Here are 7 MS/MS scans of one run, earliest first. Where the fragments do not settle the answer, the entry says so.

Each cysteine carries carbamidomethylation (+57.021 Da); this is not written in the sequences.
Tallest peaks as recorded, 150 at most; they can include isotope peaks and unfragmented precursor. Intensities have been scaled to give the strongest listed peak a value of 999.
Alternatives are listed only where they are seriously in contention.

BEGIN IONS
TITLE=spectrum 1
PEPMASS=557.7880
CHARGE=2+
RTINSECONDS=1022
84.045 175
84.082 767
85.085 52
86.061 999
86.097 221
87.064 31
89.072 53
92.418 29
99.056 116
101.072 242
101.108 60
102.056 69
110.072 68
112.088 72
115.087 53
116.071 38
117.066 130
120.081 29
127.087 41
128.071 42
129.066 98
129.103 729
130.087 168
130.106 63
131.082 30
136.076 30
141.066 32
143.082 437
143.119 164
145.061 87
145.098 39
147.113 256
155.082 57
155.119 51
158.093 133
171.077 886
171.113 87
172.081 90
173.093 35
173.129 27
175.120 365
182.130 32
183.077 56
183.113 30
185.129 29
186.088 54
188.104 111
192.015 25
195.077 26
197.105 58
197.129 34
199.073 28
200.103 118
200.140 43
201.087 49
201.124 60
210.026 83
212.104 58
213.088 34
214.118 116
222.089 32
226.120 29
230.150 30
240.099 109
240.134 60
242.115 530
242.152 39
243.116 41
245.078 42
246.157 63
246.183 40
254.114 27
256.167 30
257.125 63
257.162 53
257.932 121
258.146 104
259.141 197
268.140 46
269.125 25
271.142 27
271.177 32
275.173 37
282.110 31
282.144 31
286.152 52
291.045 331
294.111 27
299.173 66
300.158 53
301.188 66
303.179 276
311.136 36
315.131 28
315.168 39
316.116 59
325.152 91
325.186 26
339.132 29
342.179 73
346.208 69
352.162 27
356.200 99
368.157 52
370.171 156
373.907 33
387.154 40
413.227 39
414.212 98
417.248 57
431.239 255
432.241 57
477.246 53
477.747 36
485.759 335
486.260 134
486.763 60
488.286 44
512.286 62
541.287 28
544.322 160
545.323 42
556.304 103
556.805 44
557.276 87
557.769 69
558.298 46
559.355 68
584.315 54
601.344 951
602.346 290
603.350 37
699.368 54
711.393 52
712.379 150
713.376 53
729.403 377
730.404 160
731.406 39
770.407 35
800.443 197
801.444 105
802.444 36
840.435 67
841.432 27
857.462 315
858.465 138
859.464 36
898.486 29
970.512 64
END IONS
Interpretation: GSP[Oxidation]GAQGLQGAR
ID confidence: 0.75
Other candidates: none in contention
Peaks accounted for: 84.045 -> imm. Q-NH3 | 86.097 -> imm. L/I | 101.072 -> imm. Q | 112.088 -> imm. R-NH3 | 117.066 -> a2 | 145.061 -> b2 | 158.093 -> y1-NH3 | 175.120 -> y1 | 240.099 -> b3-H2O | 242.115 -> int P[Oxidation]GA | 243.116 -> int P[Oxidation]GA isotope | 246.157 -> y2 | 257.125 -> int GAQ | 286.152 -> y3-NH3 | 299.173 -> int QGL | 303.179 -> y3 | 315.131 -> b4 | 368.157 -> b5-H2O | 370.171 -> int P[Oxidation]GAQ | 413.227 -> y4-H2O | 414.212 -> y4-NH3 | 431.239 -> y4 | 432.241 -> y4 isotope | 477.246 -> y10-NH3^2+ | 477.747 -> y10-NH3^2+ isotope | 485.759 -> y10^2+ | 486.260 -> y10^2+ isotope | 486.763 -> y10^2+ 2nd isotope | 544.322 -> y5 | 545.323 -> y5 isotope | 584.315 -> y6-NH3 | 601.344 -> y6 | 602.346 -> y6 isotope | 603.350 -> y6 2nd isotope | 712.379 -> y7-NH3 | 713.376 -> y7-NH3 isotope | 729.403 -> y7 | 730.404 -> y7 isotope | 731.406 -> y7 2nd isotope | 800.443 -> y8 | 801.444 -> y8 isotope | 802.444 -> y8 2nd isotope | 840.435 -> y9-NH3 | 841.432 -> y9-NH3 isotope | 857.462 -> y9 | 858.465 -> y9 isotope | 859.464 -> y9 2nd isotope | 970.512 -> y10

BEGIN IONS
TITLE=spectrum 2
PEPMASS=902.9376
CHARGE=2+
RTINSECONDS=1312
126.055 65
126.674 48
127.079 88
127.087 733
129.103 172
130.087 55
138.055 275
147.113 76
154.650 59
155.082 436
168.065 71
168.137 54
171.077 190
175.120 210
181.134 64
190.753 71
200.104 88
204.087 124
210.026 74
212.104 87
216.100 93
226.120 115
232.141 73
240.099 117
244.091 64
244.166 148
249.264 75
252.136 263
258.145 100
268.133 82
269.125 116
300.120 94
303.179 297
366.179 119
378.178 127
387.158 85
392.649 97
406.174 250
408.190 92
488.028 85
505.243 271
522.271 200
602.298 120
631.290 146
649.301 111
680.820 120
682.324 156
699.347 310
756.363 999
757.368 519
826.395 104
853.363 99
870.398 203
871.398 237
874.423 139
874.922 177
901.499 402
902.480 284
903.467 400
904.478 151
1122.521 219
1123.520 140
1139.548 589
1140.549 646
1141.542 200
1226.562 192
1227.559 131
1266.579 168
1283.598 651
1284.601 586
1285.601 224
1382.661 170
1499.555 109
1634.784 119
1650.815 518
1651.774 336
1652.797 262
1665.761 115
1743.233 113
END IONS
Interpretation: GPPGNVGSP[Oxidation]GVNGPP[Oxidation]GEAGR
ID confidence: 0.70
Other candidates: none in contention
Peaks accounted for: 127.087 -> a2 | 155.082 -> b2 | 171.077 -> int P[Oxidation]G | 175.120 -> y1 | 232.141 -> y2 | 252.136 -> b3 | 269.125 -> int PGN | 300.120 -> int P[Oxidation]GE | 303.179 -> y3 | 366.179 -> int PPGN | 406.174 -> b5-NH3 | 505.243 -> b6-NH3 | 522.271 -> b6 | 602.298 -> y6 | 649.301 -> b8-NH3 | 682.324 -> y7-NH3 | 699.347 -> y7 | 756.363 -> y8 | 757.368 -> y8 isotope | 870.398 -> y9 | 874.423 -> y19^2+ | 874.922 -> y19^2+ isotope | 1122.521 -> y12-NH3 | 1123.520 -> y12-NH3 isotope | 1139.548 -> y12 | 1140.549 -> y12 isotope | 1226.562 -> y13 | 1227.559 -> y13 isotope | 1266.579 -> y14-NH3 | 1283.598 -> y14 | 1284.601 -> y14 isotope | 1285.601 -> y14 2nd isotope | 1382.661 -> y15 | 1650.815 -> y18

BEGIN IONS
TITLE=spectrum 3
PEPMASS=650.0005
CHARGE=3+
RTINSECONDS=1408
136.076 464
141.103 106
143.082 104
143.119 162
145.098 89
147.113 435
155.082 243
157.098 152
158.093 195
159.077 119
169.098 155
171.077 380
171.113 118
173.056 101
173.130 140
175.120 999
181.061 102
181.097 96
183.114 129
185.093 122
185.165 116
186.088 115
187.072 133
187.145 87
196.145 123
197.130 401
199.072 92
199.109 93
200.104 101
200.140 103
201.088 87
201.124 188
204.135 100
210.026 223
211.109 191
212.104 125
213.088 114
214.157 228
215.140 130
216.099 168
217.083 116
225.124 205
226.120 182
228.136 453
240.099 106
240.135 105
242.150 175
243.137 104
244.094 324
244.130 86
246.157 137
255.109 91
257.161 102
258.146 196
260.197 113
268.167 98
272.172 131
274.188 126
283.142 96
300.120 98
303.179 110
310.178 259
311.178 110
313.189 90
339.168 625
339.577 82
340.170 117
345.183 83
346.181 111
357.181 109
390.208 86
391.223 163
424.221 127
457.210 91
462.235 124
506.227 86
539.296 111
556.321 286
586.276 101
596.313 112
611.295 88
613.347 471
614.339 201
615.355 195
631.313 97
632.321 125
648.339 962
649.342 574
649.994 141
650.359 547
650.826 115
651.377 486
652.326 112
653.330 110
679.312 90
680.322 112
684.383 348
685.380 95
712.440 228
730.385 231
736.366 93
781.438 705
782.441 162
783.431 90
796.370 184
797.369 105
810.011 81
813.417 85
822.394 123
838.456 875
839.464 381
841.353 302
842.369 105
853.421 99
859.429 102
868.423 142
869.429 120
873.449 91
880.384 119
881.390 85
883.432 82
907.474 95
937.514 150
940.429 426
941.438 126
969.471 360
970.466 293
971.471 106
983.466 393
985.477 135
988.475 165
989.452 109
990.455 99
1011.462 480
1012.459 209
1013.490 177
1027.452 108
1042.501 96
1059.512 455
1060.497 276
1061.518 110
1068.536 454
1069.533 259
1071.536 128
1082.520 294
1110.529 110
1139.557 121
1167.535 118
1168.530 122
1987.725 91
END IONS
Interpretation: GERGPP[Oxidation]GESGAVGPAGPIGNR
ID confidence: 0.70
Other candidates: none in contention
Peaks accounted for: 158.093 -> y1-NH3 | 159.077 -> a2 | 175.120 -> y1 | 187.072 -> b2 | 216.099 -> int SGA | 226.120 -> int GPA | 228.136 -> int GAV | 268.167 -> int GPI | 283.142 -> int GPAG | 300.120 -> int P[Oxidation]GE | 346.181 -> y3 | 391.223 -> y8^2+ | 506.227 -> b11^2+ | 539.296 -> y5-NH3 | 556.321 -> y5 | 596.313 -> y6-NH3 | 613.347 -> y6 | 632.321 -> y14-H2O^2+ | 649.994 -> prec^3+ | 684.383 -> y7 | 685.380 -> y7 isotope | 736.366 -> b17-H2O^2+ | 781.438 -> y8 | 782.441 -> y8 isotope | 796.370 -> b8 | 797.369 -> b8 isotope | 838.456 -> y9 | 839.464 -> y9 isotope | 937.514 -> y10 | 940.429 -> b10 | 941.438 -> b10 isotope | 983.466 -> a11 | 1011.462 -> b11 | 1012.459 -> b11 isotope | 1110.529 -> b12 | 1139.557 -> a13 | 1167.535 -> b13 | 1168.530 -> b13 isotope

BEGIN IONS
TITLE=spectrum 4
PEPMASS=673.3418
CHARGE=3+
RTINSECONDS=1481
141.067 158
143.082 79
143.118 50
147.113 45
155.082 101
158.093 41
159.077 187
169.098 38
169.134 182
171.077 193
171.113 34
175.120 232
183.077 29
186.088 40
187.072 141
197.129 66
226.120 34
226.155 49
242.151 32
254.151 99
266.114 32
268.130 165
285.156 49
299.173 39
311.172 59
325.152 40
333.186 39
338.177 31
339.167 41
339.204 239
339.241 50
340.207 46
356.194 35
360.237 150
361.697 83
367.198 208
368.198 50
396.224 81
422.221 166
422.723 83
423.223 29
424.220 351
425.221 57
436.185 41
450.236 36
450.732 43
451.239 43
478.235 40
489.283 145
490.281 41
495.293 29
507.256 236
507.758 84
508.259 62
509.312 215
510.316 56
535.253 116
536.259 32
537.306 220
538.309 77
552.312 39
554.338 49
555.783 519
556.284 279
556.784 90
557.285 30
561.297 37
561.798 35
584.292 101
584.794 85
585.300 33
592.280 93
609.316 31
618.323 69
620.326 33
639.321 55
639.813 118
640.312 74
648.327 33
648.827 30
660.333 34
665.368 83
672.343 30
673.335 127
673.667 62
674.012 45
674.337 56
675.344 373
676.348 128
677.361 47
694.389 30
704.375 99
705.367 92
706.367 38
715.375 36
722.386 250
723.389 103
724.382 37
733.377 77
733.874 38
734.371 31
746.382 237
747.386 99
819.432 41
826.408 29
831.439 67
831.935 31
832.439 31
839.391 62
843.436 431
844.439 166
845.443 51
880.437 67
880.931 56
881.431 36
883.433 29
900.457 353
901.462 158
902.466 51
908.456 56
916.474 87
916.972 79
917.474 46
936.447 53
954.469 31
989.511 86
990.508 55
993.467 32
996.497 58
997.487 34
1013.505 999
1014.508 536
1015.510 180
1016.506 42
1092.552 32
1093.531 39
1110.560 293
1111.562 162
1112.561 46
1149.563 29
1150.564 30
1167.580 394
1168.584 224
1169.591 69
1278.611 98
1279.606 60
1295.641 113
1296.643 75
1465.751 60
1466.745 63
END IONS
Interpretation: GEP[Oxidation]GPVGIQGPP[Oxidation]GPAGEEGKR
ID confidence: 0.70
Other candidates: none in contention
Peaks accounted for: 143.082 -> int P[Oxidation]G-CO | 143.118 -> int GI-CO | 155.082 -> int GP | 158.093 -> y1-NH3 | 159.077 -> a2 | 169.098 -> int PA | 169.134 -> int PV-CO | 171.077 -> int P[Oxidation]G | 171.113 -> int GI | 175.120 -> y1 | 186.088 -> int QG | 187.072 -> b2 | 197.129 -> int PV | 226.120 -> int GPA | 242.151 -> int IQ | 254.151 -> int GPV | 268.130 -> int P[Oxidation]GP | 299.173 -> int GIQ | 311.172 -> int GPVG | 325.152 -> int GPP[Oxidation]G | 338.177 -> y6^2+ | 339.167 -> int P[Oxidation]GPA | 356.194 -> int GIQG | 360.237 -> y3 | 367.198 -> int P[Oxidation]GPV | 368.198 -> int P[Oxidation]GPV isotope | 396.224 -> int IQGP | 422.221 -> y8^2+ | 422.723 -> y8^2+ isotope | 423.223 -> y8^2+ 2nd isotope | 424.220 -> int P[Oxidation]GPVG | 425.221 -> int P[Oxidation]GPVG isotope | 436.185 -> b5-H2O | 450.732 -> y9^2+ | 451.239 -> y9^2+ isotope | 489.283 -> y4 | 495.293 -> int PVGIQ | 507.256 -> y10^2+ | 507.758 -> y10^2+ isotope | 508.259 -> y10^2+ 2nd isotope | 535.253 -> b6-H2O | 536.259 -> b6-H2O isotope | 537.306 -> int P[Oxidation]GPVGI | 538.309 -> int P[Oxidation]GPVGI isotope | 552.312 -> int PVGIQG | 555.783 -> y11^2+ | 556.284 -> y11^2+ isotope | 556.784 -> y11^2+ 2nd isotope | 557.285 -> y11^2+ 3rd isotope | 584.292 -> y12^2+ | 584.794 -> y12^2+ isotope | 585.300 -> y12^2+ 2nd isotope | 592.280 -> b7-H2O | 618.323 -> y5 | 639.321 -> y13-H2O^2+ | 639.813 -> y13-NH3^2+ | 640.312 -> y13-NH3^2+ isotope | 648.327 -> y13^2+ | 648.827 -> y13^2+ isotope | 673.335 -> prec^3+ | 673.667 -> prec^3+ isotope | 675.344 -> y6 | 676.348 -> y6 isotope | 733.377 -> y15^2+ | 733.874 -> y15^2+ isotope | 734.371 -> y15^2+ 2nd isotope | 746.382 -> y7 | 747.386 -> y7 isotope | 826.408 -> y8-NH3 | 831.439 -> y17^2+ | 831.935 -> y17^2+ isotope | 832.439 -> y17^2+ 2nd isotope | 843.436 -> y8 | 844.439 -> y8 isotope | 845.443 -> y8 2nd isotope | 883.433 -> y9-NH3 | 900.457 -> y9 | 901.462 -> y9 isotope | 902.466 -> y9 2nd isotope | 908.456 -> b10 | 916.474 -> y19^2+ | 916.972 -> y19^2+ isotope | 917.474 -> y19^2+ 2nd isotope | 1013.505 -> y10 | 1014.508 -> y10 isotope | 1015.510 -> y10 2nd isotope | 1016.506 -> y10 3rd isotope | 1092.552 -> y11-H2O | 1093.531 -> y11-NH3 | 1110.560 -> y11 | 1111.562 -> y11 isotope | 1112.561 -> y11 2nd isotope | 1149.563 -> y12-H2O | 1150.564 -> y12-NH3 | 1167.580 -> y12 | 1168.584 -> y12 isotope | 1169.591 -> y12 2nd isotope | 1278.611 -> y13-NH3 | 1279.606 -> y13-NH3 isotope | 1295.641 -> y13 | 1296.643 -> y13 isotope | 1465.751 -> y15 | 1466.745 -> y15 isotope

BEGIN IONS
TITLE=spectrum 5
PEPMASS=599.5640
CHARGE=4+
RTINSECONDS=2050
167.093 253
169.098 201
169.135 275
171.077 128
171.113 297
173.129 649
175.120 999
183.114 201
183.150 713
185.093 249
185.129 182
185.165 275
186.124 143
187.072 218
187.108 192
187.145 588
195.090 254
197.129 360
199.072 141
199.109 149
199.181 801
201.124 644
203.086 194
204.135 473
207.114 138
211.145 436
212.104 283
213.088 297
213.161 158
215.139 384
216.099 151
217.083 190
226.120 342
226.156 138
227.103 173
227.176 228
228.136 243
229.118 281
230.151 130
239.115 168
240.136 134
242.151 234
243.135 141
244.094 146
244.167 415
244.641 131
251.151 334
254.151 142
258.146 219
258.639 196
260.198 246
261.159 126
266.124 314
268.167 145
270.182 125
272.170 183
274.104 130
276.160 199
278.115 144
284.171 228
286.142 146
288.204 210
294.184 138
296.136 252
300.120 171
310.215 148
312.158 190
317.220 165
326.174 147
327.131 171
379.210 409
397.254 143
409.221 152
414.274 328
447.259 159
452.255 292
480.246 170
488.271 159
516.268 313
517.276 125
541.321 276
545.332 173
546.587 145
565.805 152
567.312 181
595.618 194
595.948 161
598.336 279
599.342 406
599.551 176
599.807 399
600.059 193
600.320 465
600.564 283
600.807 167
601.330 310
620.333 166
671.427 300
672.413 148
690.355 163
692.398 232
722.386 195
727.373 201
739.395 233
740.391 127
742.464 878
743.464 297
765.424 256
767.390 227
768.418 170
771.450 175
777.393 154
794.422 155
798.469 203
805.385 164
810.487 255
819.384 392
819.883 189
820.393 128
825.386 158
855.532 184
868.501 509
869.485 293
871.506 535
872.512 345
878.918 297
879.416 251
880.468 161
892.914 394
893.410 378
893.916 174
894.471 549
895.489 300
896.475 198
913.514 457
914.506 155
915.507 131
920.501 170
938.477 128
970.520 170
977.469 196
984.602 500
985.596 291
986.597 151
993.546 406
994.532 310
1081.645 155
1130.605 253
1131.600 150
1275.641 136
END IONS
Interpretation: HGALHYESYYRPYFPVPIGK picked at isotope +1
ID confidence: 0.90
Other candidates: none in contention
PTMs: none
Theoretical neutral mass: 2393.1957 Da
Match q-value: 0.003
Order not shown by the fragments: H1-G2, Y6-Y13, P15-V16, G19-K20
Peaks accounted for: 167.093 -> a2 | 186.124 -> y2-H2O | 187.108 -> y2-NH3 | 195.090 -> b2 | 204.135 -> y2 | 258.639 -> b5^2+ | 266.124 -> b3 | 317.220 -> y3 | 379.210 -> b4 | 397.254 -> y4-NH3 | 414.274 -> y4 | 452.255 -> y8-NH3^2+ | 516.268 -> b5 | 517.276 -> b5 isotope | 546.587 -> b13^3+ | 595.618 -> b14^3+ | 595.948 -> b14^3+ isotope | 819.384 -> b13^2+ | 819.883 -> b13^2+ isotope | 892.914 -> b14^2+ | 893.410 -> b14^2+ isotope | 893.916 -> b14^2+ 2nd isotope

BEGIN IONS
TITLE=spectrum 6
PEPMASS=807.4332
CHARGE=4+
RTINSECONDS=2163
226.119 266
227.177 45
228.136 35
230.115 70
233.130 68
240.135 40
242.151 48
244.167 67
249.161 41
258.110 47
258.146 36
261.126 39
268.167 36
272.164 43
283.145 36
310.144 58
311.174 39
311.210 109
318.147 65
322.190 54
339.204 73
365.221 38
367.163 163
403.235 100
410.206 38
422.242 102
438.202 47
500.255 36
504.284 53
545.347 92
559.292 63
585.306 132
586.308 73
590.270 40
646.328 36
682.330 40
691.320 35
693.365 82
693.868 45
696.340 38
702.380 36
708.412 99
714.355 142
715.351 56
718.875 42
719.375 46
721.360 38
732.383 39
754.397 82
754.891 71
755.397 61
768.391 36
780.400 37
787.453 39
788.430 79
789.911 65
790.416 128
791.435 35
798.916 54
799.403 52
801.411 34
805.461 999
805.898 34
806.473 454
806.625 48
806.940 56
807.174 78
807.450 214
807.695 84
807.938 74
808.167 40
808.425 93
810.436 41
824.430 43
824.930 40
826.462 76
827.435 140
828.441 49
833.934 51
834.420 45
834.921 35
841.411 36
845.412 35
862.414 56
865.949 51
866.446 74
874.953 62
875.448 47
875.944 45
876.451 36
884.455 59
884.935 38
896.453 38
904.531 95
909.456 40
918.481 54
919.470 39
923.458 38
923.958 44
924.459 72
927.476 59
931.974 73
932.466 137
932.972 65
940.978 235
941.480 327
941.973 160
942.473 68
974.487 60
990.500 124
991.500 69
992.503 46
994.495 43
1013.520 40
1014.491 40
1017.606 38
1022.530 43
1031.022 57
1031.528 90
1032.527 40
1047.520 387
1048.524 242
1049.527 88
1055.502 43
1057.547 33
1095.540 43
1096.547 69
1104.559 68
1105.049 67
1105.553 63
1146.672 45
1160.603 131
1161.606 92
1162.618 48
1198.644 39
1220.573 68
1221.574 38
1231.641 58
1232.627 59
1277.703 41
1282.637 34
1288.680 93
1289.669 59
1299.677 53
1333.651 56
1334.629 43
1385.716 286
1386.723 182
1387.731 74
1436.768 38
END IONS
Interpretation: ITNNVQRPGFATHAASTNPTELVPYGLSLR picked at isotope +2
ID confidence: 0.85
Other candidates: none in contention
PTMs: none
Theoretical neutral mass: 3223.6738 Da
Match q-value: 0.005
Order not shown by the fragments: I1-R7, P8-A11, S16-N18, P19-T20, G26-R30
Peaks accounted for: 230.115 -> int AAS | 240.135 -> int GLS-H2O | 258.146 -> int GLS | 311.174 -> b3-H2O | 318.147 -> int PYG | 403.235 -> y7^2+ | 545.347 -> y5 | 708.412 -> y6 | 718.875 -> b13^2+ | 719.375 -> b13^2+ isotope | 754.397 -> b14^2+ | 787.453 -> y7-H2O | 788.430 -> y7-NH3 | 789.911 -> b15^2+ | 790.416 -> b15^2+ isotope | 805.461 -> y7 | 824.430 -> b16-H2O^2+ | 824.930 -> b16-H2O^2+ isotope | 826.462 -> b7 | 874.953 -> b17-H2O^2+ | 875.448 -> b17-H2O^2+ isotope | 875.944 -> b17-H2O^2+ 2nd isotope | 876.451 -> b17-H2O^2+ 3rd isotope | 904.531 -> y8 | 931.974 -> b18-H2O^2+ | 932.466 -> b18-NH3^2+ | 932.972 -> b18-NH3^2+ isotope | 940.978 -> b18^2+ | 941.480 -> b18^2+ isotope | 1017.606 -> y9 | 1031.022 -> b20-H2O^2+ | 1031.528 -> b20-NH3^2+ | 1095.540 -> b21-H2O^2+ | 1104.559 -> b21^2+ | 1146.672 -> y10 | 1198.644 -> b11 | 1282.637 -> b12-NH3 | 1299.677 -> b12 | 1436.768 -> b13

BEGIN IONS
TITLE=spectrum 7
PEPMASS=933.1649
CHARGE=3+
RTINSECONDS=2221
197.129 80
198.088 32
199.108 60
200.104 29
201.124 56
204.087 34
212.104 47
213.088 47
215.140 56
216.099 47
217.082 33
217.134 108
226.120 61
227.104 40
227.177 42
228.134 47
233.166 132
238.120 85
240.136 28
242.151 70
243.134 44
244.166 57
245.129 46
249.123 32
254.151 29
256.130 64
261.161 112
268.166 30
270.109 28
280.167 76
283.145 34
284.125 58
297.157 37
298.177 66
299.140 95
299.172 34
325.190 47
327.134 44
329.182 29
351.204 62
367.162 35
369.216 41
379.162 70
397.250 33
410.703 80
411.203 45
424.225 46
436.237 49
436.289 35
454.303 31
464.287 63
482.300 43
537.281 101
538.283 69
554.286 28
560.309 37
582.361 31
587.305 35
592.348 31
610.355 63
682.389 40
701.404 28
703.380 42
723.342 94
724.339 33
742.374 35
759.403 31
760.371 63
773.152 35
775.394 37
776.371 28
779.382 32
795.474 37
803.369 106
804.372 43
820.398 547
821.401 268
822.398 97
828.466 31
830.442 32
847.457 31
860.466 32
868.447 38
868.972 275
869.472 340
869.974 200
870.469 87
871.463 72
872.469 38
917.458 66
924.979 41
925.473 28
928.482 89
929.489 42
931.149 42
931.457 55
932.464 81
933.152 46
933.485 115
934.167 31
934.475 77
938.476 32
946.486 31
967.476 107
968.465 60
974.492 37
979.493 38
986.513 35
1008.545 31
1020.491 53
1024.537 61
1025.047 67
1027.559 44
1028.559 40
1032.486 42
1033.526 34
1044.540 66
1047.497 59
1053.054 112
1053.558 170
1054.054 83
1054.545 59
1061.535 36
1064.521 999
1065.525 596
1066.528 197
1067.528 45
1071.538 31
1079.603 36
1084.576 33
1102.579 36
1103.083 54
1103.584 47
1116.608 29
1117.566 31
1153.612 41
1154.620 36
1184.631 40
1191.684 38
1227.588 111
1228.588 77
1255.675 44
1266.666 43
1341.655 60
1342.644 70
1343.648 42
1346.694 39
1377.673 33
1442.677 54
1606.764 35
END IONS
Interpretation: LGPTLQGKPVTVYTNYPFPGETFNR picked at isotope +1
ID confidence: 0.98
Other candidates: none in contention
PTMs: none
Theoretical neutral mass: 2795.4283 Da
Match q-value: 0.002
Order not shown by the fragments: L1-P3, G7-K8, P9-V12, T14-N15, G20-E21, F23-R25
Peaks accounted for: 238.120 -> int GPT-H2O | 256.130 -> int GPT | 268.166 -> b3 | 280.167 -> int PVT-H2O | 284.125 -> int PGE | 298.177 -> int PVT | 299.172 -> int LQG | 351.204 -> b4-H2O | 369.216 -> b4 | 379.162 -> int YTN | 410.703 -> y7^2+ | 411.203 -> y7^2+ isotope | 436.237 -> y3 | 454.303 -> a5 | 464.287 -> b5-H2O | 482.300 -> b5 | 537.281 -> y4 | 538.283 -> y4 isotope | 560.309 -> int PVTVY | 582.361 -> a6 | 592.348 -> b6-H2O | 610.355 -> b6 | 723.342 -> y6 | 795.474 -> b8 | 803.369 -> y13^2+ | 820.398 -> y7 | 821.401 -> y7 isotope | 822.398 -> y7 2nd isotope | 967.476 -> y8 | 1047.497 -> y9-NH3 | 1064.521 -> y9 | 1065.525 -> y9 isotope | 1066.528 -> y9 2nd isotope | 1067.528 -> y9 3rd isotope | 1227.588 -> y10 | 1228.588 -> y10 isotope | 1442.677 -> y12

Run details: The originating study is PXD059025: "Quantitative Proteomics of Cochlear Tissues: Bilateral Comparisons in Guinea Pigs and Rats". The study covers Rattus norvegicus and Cavia porcellus. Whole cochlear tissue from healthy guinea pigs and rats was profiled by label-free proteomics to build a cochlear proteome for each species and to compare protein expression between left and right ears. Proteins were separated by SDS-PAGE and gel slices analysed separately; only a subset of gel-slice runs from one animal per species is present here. The sample: run type: fraction series; material: cochlea (whole tissue); health: healthy; extract: SDS-PAGE in-gel trypsin digest; fraction: gel slice 2. Digestion of the proteins employed trypsin. Which instrument and fragmentation? Q Exactive and HCD.